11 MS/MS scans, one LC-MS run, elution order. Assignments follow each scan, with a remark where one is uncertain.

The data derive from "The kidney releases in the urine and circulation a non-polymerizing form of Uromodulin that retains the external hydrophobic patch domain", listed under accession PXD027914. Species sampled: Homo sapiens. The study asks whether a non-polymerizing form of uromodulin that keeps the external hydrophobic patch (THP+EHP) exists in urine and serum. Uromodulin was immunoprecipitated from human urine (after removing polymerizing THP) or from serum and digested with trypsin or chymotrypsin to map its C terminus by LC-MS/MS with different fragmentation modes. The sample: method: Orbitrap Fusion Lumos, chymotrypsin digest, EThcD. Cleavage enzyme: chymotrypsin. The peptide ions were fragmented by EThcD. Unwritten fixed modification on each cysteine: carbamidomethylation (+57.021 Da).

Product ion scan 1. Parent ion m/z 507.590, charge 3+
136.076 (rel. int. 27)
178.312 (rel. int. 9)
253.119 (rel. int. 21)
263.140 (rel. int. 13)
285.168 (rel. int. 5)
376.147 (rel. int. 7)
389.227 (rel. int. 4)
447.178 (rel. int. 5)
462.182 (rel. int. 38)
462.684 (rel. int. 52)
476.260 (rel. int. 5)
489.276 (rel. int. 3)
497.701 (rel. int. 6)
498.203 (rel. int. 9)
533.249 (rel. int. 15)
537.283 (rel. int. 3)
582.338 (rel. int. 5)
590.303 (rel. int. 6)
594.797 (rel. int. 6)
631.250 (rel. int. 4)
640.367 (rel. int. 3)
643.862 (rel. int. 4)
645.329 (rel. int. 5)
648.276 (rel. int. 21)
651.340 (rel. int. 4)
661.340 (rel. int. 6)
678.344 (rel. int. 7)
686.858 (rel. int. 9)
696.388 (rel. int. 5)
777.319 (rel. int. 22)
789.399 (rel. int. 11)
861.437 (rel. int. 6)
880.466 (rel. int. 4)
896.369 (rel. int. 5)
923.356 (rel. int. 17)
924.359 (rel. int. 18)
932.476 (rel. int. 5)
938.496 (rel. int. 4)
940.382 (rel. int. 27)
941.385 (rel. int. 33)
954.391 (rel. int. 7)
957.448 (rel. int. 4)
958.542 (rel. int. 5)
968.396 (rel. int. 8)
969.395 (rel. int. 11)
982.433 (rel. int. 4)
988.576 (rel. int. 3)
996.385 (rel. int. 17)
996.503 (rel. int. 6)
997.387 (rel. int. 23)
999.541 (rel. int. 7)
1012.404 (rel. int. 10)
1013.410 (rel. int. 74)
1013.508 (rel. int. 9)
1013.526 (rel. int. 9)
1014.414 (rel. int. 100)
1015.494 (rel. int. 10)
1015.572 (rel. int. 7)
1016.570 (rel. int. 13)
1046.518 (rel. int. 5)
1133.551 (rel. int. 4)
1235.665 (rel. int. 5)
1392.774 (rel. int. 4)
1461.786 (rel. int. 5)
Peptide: TNRSNAQRQDIAF
Confidence: 90%
Runners-up: -
Share of listed intensity explained: 11%; Backbone bonds with an ion: 10 of 12
Ions assigned: [(861.437, "z7"), (932.476, "z8"), (1046.518, "z9"), (1133.551, "z10"), (645.329, "z11(2+)"), (678.344, "b12(2+)"), (389.227, "c3"), (476.260, "c4"), (590.303, "c5"), (661.340, "c6"), (789.399, "c7"), (537.283, "c9(2+)"), (594.797, "c10(2+)"), (651.340, "c11(2+)"), (686.858, "c12(2+)")]

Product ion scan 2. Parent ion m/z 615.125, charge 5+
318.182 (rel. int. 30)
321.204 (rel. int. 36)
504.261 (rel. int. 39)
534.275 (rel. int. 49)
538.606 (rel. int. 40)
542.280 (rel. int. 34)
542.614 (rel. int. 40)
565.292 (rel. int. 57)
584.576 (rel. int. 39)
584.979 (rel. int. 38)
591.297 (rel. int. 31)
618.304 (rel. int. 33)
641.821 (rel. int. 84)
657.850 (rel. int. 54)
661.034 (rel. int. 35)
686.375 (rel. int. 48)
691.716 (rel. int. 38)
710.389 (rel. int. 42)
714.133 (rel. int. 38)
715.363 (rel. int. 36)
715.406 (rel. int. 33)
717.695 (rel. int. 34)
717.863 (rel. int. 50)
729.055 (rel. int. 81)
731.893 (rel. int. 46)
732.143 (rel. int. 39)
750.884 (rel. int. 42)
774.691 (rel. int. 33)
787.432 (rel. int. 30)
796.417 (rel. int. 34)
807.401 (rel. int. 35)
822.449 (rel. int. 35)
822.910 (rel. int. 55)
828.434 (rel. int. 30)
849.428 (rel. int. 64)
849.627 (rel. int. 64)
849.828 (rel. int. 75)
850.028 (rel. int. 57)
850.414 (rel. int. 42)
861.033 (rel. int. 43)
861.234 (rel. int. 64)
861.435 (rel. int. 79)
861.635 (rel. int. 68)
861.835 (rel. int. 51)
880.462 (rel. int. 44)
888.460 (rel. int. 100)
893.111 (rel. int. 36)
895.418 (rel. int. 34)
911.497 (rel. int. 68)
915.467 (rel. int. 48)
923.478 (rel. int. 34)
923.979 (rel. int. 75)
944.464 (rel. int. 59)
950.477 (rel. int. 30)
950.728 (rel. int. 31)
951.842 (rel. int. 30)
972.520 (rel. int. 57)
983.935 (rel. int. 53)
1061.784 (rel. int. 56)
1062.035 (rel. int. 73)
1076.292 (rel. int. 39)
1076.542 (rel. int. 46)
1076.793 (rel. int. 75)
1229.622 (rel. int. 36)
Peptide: RFHVEEEGKGKDASGNKVKAEPAKIEAF
Confidence: 90%
Runners-up: -
Share of listed intensity explained: 25%; Backbone bonds with an ion: 9 of 27
Ions assigned: [(923.478, "y26(3+)"), (888.460, "z8"), (822.449, "z16(2+)"), (972.520, "z19(2+)"), (710.389, "z21(3+)"), (796.417, "z23(3+)"), (321.204, "c2"), (686.375, "c5"), (944.464, "c7"), (565.292, "c9(2+)"), (657.850, "c11(2+)"), (715.363, "c12(2+)"), (750.884, "c13(2+)"), (822.910, "c15(2+)"), (729.055, "c20(3+)")]

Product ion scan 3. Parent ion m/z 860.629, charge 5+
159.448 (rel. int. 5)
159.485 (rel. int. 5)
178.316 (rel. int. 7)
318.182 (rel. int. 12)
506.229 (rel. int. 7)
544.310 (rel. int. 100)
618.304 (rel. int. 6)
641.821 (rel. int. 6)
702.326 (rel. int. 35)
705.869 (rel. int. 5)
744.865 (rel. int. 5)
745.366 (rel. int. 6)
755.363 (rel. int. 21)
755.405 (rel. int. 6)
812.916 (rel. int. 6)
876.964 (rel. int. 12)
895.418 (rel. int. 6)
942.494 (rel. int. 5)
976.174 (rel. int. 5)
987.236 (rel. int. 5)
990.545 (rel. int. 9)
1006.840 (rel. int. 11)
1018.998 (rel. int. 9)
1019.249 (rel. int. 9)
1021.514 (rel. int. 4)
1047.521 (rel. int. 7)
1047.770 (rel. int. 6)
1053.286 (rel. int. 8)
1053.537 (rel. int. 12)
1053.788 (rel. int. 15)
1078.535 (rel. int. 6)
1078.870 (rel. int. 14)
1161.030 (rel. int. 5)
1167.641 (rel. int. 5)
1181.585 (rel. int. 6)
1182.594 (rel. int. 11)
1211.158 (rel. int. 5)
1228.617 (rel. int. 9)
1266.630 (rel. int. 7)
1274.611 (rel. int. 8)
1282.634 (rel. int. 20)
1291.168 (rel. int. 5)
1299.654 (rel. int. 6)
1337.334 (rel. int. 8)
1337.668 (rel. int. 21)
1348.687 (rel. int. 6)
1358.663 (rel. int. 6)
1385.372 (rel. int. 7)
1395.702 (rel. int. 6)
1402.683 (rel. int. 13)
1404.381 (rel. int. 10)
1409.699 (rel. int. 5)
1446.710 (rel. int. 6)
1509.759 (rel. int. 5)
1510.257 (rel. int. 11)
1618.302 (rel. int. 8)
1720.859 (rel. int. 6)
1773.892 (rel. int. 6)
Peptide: ICNVNHKPSNTKVDKKVEPKSCDKTHTCPPCPAPELL
Confidence: 90%
Runners-up: -
Share of listed intensity explained: 38%; Backbone bonds with an ion: 16 of 36
Ions assigned: [(1161.030, "z20(2+)"), (1274.611, "z22(2+)"), (1509.759, "z26(2+)"), (1006.840, "z26(3+)"), (1078.535, "z28(3+)"), (1182.594, "z31(3+)"), (1337.334, "z35(3+)"), (618.304, "c5"), (755.363, "c6"), (1181.585, "c10"), (1282.634, "c11"), (641.821, "c11(2+)"), (705.869, "c12(2+)"), (755.405, "c13(2+)"), (812.916, "c14(2+)"), (876.964, "c15(2+)"), (990.545, "c17(2+)"), (1167.641, "c20(2+)"), (1211.158, "c21(2+)"), (1291.168, "c22(2+)"), (1348.687, "c23(2+)"), (1395.702, "c36(3+)"), (1337.668, "y23-H2O(2+)"), (1078.870, "z28(3+)+i"), (1510.257, "z26(2+)+i")]

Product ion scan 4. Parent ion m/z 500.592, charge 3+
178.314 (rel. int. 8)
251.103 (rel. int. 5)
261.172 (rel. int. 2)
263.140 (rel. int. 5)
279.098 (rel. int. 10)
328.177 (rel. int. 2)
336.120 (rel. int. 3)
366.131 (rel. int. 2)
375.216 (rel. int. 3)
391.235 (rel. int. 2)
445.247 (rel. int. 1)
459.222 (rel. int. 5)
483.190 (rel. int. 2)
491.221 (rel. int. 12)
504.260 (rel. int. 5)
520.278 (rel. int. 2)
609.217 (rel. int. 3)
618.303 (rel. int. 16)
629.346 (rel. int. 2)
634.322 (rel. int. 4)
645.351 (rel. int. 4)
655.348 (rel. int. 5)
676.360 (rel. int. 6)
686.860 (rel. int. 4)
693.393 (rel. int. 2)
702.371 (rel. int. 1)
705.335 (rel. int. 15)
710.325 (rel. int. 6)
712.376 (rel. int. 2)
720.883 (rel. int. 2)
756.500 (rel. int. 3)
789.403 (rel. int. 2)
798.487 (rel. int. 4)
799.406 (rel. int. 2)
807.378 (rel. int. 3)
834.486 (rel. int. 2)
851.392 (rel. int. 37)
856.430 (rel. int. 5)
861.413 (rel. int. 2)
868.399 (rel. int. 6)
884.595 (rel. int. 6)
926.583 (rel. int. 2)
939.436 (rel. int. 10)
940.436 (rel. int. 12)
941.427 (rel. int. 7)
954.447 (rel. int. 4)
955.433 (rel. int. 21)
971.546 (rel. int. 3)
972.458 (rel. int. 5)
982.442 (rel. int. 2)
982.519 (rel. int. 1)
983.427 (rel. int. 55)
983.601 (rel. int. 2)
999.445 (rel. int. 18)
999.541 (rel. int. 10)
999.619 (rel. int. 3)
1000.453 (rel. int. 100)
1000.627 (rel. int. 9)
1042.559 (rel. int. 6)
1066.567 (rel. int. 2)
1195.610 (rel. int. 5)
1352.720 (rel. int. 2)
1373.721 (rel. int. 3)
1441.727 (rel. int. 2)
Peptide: (pyro)-QDSKRPSGIPERF
Confidence: 90%
Runners-up: -
Share of listed intensity explained: 10%; Backbone bonds with an ion: 9 of 12
Ions assigned: [(645.351, "z5"), (702.371, "z6"), (789.403, "z7"), (1042.559, "z9"), (629.346, "z11(2+)"), (686.860, "z12(2+)"), (459.222, "c4"), (712.376, "c6"), (799.406, "c7"), (856.430, "c8"), (1066.567, "c10"), (1195.610, "c11"), (676.360, "c12(2+)"), (1373.721, "z12+H")]

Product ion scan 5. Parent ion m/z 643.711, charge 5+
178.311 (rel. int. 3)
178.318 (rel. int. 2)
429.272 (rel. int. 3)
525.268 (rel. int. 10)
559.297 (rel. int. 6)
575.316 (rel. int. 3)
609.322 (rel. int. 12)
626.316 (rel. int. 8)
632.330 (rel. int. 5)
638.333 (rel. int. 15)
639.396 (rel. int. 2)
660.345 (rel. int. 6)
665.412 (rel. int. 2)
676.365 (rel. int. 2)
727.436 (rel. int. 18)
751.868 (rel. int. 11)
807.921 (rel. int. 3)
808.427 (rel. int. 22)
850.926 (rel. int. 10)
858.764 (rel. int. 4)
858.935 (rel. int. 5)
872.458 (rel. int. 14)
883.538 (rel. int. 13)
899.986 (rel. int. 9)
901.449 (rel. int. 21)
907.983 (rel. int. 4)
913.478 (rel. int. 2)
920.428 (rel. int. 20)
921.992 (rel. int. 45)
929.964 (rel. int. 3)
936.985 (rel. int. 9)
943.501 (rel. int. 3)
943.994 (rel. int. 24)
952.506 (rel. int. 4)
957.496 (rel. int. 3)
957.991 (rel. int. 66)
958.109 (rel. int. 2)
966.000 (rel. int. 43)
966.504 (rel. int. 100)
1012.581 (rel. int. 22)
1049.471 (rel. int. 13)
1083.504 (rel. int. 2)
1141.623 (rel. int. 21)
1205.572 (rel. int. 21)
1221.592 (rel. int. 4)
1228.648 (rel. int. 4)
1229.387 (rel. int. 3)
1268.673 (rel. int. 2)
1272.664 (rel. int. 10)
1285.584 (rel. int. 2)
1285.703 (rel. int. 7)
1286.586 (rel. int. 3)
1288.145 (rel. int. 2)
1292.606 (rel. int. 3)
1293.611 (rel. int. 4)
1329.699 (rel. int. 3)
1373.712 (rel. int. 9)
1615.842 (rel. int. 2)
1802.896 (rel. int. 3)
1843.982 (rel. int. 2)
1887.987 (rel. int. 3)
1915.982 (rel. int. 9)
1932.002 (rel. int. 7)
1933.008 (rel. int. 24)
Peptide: VARETTCSKESNEELTESCETKKLGQSL
Confidence: 60%
Runners-up: something unlisted [40%]
Ions assigned: [(920.428, "y24(3+)"), (1083.504, "z19(2+)"), (958.109, "z25(3+)"), (1285.584, "b22(2+)")]

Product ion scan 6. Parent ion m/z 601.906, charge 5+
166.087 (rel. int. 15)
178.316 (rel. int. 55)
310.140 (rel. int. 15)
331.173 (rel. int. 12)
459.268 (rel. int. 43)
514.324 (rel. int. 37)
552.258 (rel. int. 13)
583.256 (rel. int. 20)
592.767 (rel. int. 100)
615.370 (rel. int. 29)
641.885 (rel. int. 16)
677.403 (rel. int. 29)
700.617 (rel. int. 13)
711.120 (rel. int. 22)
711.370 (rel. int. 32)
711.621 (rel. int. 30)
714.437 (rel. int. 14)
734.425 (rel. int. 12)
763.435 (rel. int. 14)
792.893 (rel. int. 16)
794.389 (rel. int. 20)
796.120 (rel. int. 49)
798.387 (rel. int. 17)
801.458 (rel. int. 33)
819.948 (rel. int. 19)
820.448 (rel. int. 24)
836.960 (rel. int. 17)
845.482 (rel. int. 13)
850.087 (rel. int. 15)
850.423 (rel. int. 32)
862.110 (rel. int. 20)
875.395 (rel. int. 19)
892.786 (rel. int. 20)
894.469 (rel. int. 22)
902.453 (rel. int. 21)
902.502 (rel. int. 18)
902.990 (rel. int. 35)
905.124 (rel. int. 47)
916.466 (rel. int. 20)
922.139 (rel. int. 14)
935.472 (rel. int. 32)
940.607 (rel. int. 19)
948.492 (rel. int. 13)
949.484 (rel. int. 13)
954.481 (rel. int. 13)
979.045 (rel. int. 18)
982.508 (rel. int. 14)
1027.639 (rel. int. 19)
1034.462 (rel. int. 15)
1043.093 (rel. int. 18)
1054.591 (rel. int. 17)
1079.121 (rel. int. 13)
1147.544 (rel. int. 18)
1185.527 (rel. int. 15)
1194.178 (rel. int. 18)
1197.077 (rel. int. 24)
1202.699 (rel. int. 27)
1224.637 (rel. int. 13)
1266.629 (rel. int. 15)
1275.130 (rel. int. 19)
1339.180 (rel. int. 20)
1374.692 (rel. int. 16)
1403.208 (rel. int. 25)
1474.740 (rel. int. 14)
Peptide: QGGAKRVIISAPSADAPM(ox)FVM(ox)GVNHEKY
Confidence: 90%
Runners-up: -
Share of listed intensity explained: 30%; Backbone bonds with an ion: 13 of 27
Ions assigned: [(850.087, "z23(3+)"), (892.786, "z24(3+)"), (916.466, "z25(3+)"), (935.472, "z26(3+)"), (954.481, "z27(3+)"), (331.173, "c4"), (459.268, "c5"), (615.370, "c6"), (714.437, "c7"), (940.607, "c9"), (1027.639, "c10"), (514.324, "c10(2+)"), (641.885, "c13(2+)"), (677.403, "c14(2+)"), (862.110, "c25(3+)"), (905.124, "c26(3+)"), (948.492, "b19-H2O(2+)"), (850.423, "z23(3+)+i")]

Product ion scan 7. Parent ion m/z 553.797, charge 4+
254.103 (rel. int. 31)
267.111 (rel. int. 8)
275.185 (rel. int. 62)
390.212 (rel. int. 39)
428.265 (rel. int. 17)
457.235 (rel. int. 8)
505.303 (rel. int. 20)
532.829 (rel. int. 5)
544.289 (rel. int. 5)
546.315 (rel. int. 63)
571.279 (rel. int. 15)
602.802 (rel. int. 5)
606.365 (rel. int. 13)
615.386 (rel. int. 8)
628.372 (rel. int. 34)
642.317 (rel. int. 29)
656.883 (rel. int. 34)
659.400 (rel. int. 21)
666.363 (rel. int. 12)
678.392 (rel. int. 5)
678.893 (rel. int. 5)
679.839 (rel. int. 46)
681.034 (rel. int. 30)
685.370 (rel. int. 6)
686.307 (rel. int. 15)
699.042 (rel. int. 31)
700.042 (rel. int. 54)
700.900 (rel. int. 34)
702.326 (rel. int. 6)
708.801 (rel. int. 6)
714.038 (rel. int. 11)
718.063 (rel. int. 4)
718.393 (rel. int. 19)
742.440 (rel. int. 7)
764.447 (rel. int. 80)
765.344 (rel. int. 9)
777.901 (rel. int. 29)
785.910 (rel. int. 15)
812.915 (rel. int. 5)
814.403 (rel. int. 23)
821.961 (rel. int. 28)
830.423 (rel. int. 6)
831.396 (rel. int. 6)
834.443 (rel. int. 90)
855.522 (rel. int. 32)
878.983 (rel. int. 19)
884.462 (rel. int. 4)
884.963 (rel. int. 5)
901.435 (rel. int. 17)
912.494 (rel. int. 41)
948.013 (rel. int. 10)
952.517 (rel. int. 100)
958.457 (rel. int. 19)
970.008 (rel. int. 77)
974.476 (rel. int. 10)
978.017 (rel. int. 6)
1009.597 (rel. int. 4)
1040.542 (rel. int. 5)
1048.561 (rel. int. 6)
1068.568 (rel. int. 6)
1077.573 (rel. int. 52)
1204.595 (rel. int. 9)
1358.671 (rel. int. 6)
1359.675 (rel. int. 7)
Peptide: TRDRLVPGPVFGSKDNFHGL
Confidence: 99%
Runners-up: -
Share of listed intensity explained: 78%; Backbone bonds with an ion: 16 of 19
Ions assigned: [(702.326, "y6"), (830.423, "y7"), (974.476, "y9"), (785.910, "y15(2+)"), (978.017, "y18(2+)"), (457.235, "z4"), (571.279, "z5"), (686.307, "z6"), (814.403, "z7"), (901.435, "z8"), (958.457, "z9"), (1204.595, "z11"), (602.802, "z11(2+)"), (1358.671, "z13"), (679.839, "z13(2+)"), (777.901, "z15(2+)"), (834.443, "z16(2+)"), (912.494, "z17(2+)"), (970.008, "z18(2+)"), (699.042, "z19(3+)"), (275.185, "c2"), (390.212, "c3"), (546.315, "c4"), (659.400, "c5"), (855.522, "c7"), (428.265, "c7(2+)"), (1009.597, "c9"), (505.303, "c9(2+)"), (628.372, "c11(2+)"), (656.883, "c12(2+)"), (764.447, "c14(2+)"), (821.961, "c15(2+)"), (878.983, "c16(2+)"), (952.517, "c17(2+)"), (681.034, "c18(3+)"), (700.042, "c19(3+)"), (1359.675, "z13+H")]

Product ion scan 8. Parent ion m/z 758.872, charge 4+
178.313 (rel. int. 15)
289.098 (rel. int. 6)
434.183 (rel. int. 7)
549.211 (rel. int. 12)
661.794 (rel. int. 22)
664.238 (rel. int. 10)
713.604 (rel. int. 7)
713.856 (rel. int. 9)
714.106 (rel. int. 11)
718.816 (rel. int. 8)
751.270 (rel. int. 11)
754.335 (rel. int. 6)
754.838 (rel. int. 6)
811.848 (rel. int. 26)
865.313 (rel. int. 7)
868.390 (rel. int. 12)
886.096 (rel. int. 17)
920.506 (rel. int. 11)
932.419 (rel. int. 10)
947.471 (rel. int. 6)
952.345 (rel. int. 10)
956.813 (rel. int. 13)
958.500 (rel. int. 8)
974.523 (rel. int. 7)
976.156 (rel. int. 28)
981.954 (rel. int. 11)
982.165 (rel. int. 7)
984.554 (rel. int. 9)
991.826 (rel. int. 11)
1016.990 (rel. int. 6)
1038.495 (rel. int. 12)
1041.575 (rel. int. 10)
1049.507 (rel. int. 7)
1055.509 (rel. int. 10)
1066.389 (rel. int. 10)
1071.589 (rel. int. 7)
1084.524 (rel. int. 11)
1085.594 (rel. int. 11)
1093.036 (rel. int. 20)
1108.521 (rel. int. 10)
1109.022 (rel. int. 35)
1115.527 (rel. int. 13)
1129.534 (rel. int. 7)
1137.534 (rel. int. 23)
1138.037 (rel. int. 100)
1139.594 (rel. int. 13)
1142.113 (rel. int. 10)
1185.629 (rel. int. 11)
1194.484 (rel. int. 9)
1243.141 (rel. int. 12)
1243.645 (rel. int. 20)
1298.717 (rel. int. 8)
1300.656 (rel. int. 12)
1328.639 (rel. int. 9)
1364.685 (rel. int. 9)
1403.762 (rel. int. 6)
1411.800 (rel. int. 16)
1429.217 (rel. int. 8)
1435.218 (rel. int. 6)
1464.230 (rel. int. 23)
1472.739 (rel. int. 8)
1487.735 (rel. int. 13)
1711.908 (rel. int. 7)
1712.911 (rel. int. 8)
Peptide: CQAGDDSNSNKKNADLQVLKPEPELVY
Confidence: 99%
Runners-up: -
Share of listed intensity explained: 49%; Backbone bonds with an ion: 19 of 26
Ions assigned: [(974.523, "y8"), (958.500, "z8"), (1071.589, "z9"), (1298.717, "z11"), (1411.800, "z12"), (1711.908, "z15"), (920.506, "z16(2+)"), (984.554, "z17(2+)"), (1041.575, "z18(2+)"), (1142.113, "z20(2+)"), (1185.629, "z21(2+)"), (1243.141, "z22(2+)"), (1300.656, "z23(2+)"), (1364.685, "z25(2+)"), (289.098, "b2"), (434.183, "c4"), (549.211, "c5"), (664.238, "c6"), (751.270, "c7"), (865.313, "c8"), (952.345, "c9"), (1066.389, "c10"), (1194.484, "c11"), (661.794, "c12(2+)"), (718.816, "c13(2+)"), (754.335, "c14(2+)"), (811.848, "c15(2+)"), (868.390, "c16(2+)"), (932.419, "c17(2+)"), (981.954, "c18(2+)"), (1038.495, "c19(2+)"), (1328.639, "c24(2+)"), (886.096, "c24(3+)"), (956.813, "c26(3+)"), (1712.911, "z15+H"), (754.838, "c14(2+)+i"), (1243.645, "z22(2+)+i")]

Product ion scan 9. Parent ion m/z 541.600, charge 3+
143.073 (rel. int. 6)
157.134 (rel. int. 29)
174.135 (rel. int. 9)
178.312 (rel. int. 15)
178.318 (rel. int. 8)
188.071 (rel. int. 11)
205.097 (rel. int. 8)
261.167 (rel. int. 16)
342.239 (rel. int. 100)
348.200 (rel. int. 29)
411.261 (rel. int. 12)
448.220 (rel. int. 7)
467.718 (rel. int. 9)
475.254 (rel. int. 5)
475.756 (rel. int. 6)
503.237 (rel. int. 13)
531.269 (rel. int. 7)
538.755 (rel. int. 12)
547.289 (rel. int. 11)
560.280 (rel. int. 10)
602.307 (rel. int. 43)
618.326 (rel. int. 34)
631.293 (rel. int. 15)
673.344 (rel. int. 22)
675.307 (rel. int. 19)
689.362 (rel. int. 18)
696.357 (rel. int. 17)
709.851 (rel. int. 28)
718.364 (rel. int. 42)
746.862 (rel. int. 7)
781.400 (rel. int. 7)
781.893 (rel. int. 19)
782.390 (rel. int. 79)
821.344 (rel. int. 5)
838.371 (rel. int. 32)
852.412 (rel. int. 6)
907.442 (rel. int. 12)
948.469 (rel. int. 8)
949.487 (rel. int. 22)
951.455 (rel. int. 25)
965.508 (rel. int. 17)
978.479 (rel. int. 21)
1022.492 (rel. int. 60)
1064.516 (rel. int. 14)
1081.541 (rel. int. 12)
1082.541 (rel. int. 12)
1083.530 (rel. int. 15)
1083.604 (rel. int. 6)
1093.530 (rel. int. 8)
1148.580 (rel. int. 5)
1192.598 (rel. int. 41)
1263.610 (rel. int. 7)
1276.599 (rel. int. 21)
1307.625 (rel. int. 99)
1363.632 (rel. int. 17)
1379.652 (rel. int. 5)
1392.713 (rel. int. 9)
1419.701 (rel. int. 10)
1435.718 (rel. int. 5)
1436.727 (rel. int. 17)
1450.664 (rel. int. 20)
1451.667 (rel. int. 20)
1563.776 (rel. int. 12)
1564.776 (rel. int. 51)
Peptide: RSSDPDYLAAVDKW
Confidence: 99%
Runners-up: -
Share of listed intensity explained: 59%; Backbone bonds with an ion: 12 of 13
Ions assigned: [(205.097, "y1"), (448.220, "y3"), (547.289, "y4"), (618.326, "y5"), (689.362, "y6"), (965.508, "y8"), (1379.652, "y12"), (531.269, "z4"), (602.307, "z5"), (673.344, "z6"), (949.487, "z8"), (475.254, "z8(2+)"), (1064.516, "z9"), (1276.599, "z11"), (1363.632, "z12"), (1450.664, "z13"), (821.344, "b7"), (467.718, "b8(2+)"), (503.237, "b9(2+)"), (538.755, "b10(2+)"), (709.851, "b13(2+)"), (174.135, "c1"), (261.167, "c2"), (348.200, "c3"), (560.280, "c5"), (675.307, "c6"), (838.371, "c7"), (951.455, "c8"), (1022.492, "c9"), (1093.530, "c10"), (1192.598, "c11"), (1307.625, "c12"), (1435.718, "c13"), (718.364, "c13(2+)"), (1451.667, "z13+H"), (475.756, "z8(2+)+i")]

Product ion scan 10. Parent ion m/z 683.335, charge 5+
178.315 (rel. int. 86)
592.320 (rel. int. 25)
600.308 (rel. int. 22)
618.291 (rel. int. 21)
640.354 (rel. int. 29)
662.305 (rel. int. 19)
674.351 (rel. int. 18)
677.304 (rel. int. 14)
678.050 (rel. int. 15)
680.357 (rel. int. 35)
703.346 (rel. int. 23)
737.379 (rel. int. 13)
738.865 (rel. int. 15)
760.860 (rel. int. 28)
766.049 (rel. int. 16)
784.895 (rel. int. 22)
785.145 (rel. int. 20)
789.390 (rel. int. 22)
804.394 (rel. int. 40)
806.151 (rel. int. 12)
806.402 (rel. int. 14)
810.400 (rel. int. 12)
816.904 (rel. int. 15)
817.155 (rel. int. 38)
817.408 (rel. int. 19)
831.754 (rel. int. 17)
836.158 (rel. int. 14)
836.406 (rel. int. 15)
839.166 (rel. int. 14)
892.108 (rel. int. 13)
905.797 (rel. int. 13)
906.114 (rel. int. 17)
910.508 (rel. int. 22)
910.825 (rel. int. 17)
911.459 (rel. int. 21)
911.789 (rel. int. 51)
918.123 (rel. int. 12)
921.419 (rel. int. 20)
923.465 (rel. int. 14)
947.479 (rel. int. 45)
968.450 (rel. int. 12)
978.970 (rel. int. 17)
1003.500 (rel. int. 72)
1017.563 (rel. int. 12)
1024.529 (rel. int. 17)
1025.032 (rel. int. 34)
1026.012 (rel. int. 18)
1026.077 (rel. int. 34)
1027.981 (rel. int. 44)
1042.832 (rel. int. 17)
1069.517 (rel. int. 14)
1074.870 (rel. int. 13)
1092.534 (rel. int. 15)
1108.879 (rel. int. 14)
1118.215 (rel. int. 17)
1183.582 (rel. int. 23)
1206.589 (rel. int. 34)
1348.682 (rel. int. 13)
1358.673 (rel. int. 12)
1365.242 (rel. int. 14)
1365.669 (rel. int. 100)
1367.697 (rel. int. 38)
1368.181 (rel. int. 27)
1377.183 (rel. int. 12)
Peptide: RNMQDLVEDLKNKYEDEINKRTAAENEF
Confidence: 90%
Runners-up: -
Share of listed intensity explained: 33%; Backbone bonds with an ion: 11 of 27
Ions assigned: [(978.970, "y16(2+)"), (923.465, "y23(3+)"), (921.419, "z8"), (703.346, "z12(2+)"), (760.860, "z13(2+)"), (1027.981, "z17(2+)"), (766.049, "z19(3+)"), (804.394, "z20(3+)"), (918.123, "z23(3+)"), (1042.832, "z26(3+)"), (911.789, "b22(3+)"), (662.305, "c5"), (1003.500, "c8"), (680.357, "c11(2+)"), (737.379, "c12(2+)"), (947.479, "c15(2+)"), (1069.517, "c17(2+)"), (831.754, "c20(3+)"), (1358.673, "b22-NH3(2+)")]

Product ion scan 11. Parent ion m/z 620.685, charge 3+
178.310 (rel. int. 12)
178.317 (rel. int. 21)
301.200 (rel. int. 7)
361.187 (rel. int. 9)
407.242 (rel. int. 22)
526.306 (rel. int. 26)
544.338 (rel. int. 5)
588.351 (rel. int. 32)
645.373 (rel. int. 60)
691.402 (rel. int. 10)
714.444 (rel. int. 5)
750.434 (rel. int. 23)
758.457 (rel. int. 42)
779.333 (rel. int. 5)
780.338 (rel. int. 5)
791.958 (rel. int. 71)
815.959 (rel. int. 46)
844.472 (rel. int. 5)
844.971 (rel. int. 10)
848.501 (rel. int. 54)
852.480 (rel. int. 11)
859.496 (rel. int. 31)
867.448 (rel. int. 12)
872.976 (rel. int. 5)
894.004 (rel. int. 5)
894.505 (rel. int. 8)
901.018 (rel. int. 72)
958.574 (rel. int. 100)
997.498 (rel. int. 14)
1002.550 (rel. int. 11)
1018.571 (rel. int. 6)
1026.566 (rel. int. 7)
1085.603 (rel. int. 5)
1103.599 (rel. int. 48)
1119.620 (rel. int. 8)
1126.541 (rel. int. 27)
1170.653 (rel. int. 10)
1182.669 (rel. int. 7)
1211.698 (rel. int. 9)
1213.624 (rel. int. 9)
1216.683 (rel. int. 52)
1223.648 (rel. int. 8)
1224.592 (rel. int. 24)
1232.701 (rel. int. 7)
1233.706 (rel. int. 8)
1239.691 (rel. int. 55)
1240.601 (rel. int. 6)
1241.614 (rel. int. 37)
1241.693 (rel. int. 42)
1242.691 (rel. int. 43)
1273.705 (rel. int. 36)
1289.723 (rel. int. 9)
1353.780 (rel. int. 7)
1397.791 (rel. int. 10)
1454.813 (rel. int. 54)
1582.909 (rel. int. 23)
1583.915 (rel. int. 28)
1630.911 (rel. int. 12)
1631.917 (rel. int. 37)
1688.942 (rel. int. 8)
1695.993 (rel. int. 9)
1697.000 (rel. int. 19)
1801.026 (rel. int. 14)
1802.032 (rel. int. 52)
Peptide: GVGFPIGITVDPARGKLY
Confidence: 99%
Runners-up: -
Share of listed intensity explained: 67%; Backbone bonds with an ion: 15 of 17
Ions assigned: [(1018.571, "y9"), (1119.620, "y10"), (1232.701, "y11"), (1289.723, "y12"), (750.434, "y14(2+)"), (852.480, "y16(2+)"), (407.242, "z3"), (691.402, "z6"), (1002.550, "z9"), (1103.599, "z10"), (1216.683, "z11"), (1273.705, "z12"), (1630.911, "z15"), (815.959, "z15(2+)"), (844.472, "z16(2+)"), (894.004, "z17(2+)"), (361.187, "b4"), (588.351, "c6"), (645.373, "c7"), (758.457, "c8"), (958.574, "c10"), (1170.653, "c12"), (1241.693, "c13"), (1397.791, "c14"), (1454.813, "c15"), (1582.909, "c16"), (791.958, "c16(2+)"), (1695.993, "c17"), (848.501, "c17(2+)"), (1631.917, "z15+H"), (1688.942, "z16+H"), (844.971, "z16(2+)+i"), (894.505, "z17(2+)+i"), (1233.706, "y11+i"), (1242.691, "c13+i"), (1583.915, "c16+i"), (1697.000, "c17+i")]